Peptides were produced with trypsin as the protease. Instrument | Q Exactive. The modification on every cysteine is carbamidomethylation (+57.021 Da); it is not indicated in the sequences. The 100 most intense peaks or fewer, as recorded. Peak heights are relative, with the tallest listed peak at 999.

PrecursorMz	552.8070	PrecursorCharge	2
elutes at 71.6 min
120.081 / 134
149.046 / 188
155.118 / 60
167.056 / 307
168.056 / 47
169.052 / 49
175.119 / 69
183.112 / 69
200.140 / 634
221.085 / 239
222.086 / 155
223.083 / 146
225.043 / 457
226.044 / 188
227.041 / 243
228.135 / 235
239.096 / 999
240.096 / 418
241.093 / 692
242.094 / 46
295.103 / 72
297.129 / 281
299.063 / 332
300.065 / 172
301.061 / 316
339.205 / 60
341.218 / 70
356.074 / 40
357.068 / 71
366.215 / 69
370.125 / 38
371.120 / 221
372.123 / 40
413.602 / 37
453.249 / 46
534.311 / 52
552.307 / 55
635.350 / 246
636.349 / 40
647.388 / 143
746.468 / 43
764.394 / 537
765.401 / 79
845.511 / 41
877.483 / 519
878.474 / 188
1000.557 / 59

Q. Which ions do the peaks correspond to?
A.
* 175.119 = y1 +R
* 635.350 = y5
* 764.394 = y6 +E
* 877.483 = y7 +I
* 228.135 = b2 +NL
* 341.218 = b3 +I
* 200.140 = a2
* 120.081 = Imm-F
* 636.349 = y5 13C
* 765.401 = y6 13C

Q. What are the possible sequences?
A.
* NLIEAFLER	almost certain

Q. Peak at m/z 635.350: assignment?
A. Ion y5 is the peak at m/z 635.350: the last 5 residues (AFLER), charge 1+.

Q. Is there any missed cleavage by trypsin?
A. Missed sites: 0.

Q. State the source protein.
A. Argininosuccinate lyase (argH, Q57AS3), residues 140 to 148.

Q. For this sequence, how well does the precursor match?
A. That is an error of +1.8 ppm, since the calculated m/z is 552.8060.